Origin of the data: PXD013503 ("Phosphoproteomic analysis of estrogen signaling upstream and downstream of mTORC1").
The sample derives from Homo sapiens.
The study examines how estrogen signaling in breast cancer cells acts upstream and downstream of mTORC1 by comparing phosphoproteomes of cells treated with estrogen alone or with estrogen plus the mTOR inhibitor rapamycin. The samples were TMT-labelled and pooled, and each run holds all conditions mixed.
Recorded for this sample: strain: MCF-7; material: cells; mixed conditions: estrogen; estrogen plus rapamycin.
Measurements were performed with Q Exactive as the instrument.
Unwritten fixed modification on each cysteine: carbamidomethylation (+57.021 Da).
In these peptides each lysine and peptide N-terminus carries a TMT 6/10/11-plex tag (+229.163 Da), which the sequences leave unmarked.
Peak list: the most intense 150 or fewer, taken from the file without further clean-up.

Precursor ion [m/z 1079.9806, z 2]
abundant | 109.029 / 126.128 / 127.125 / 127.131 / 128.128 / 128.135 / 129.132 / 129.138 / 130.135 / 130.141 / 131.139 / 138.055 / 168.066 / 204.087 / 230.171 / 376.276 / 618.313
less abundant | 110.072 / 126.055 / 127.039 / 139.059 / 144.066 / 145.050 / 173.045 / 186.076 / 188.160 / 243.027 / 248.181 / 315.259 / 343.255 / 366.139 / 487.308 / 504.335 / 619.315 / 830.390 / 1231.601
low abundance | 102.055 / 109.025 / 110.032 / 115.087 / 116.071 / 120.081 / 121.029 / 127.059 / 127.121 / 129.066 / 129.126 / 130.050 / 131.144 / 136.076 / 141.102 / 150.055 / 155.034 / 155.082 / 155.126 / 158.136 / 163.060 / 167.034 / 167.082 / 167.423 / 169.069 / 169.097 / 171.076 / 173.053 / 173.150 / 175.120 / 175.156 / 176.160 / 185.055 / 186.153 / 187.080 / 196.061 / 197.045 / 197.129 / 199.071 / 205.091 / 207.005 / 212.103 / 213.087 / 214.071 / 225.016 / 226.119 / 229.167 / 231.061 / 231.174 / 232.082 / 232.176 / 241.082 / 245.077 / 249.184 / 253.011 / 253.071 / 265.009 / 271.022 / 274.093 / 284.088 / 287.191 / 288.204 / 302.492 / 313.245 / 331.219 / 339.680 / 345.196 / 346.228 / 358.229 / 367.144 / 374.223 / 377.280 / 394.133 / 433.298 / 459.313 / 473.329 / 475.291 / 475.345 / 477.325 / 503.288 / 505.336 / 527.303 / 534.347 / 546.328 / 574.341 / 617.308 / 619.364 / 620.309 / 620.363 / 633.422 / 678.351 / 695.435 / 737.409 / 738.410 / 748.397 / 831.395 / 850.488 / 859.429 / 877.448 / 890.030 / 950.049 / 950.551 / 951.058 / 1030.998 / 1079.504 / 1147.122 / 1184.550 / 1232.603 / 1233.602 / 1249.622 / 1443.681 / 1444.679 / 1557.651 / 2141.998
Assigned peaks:
immonium E	102.06
reporter	126.13
reporter	127.12
reporter	127.13
reporter	127.13
reporter	128.13
reporter	128.14
reporter	129.13
reporter	129.13
reporter	129.14
reporter	130.14
reporter	130.14
reporter	131.14
reporter	131.14
tag ion	230.17
tag ion 13C	231.17
tag ion 13C2	232.18
a1	315.26
b1	343.26
y1	376.28
y1 13C	377.28
a2	475.29
y2-NH3	487.31
b2	503.29
y2	504.34
y2 13C	505.34
b3	618.31
b3 13C	619.32
y3	619.36
b3 13C2	620.31
y3 13C	620.36
b5	830.39
b5 13C	831.40
y5-H2O	859.43
y5	877.45
prec-H3PO4²⁺	1031.00
b9-H3PO4	1184.55
y9-H3PO4	1231.60
y9-H3PO4 13C	1232.60
y9-H3PO4 13C2	1233.60
y11-H3PO4	1443.68
y11-H3PO4 13C	1444.68
b12-H3PO4	1557.65
Sequence: LCDPDGLS[Phospho]DEEDQK
Certainty: 0.99
Other contenders: none
Modifications: phosphorylation on S8; Calculated mass: 2157.9543 Da; Bonds covered: 8 of 13; Source protein: Protein cramped-like (CRAMP1, Q96RY5); Residues: 300-313; Protein's organism: Homo sapiens; Neutral mass: 2157.947 Da; Residues whose order the peaks leave open: P4-D5, G6-D9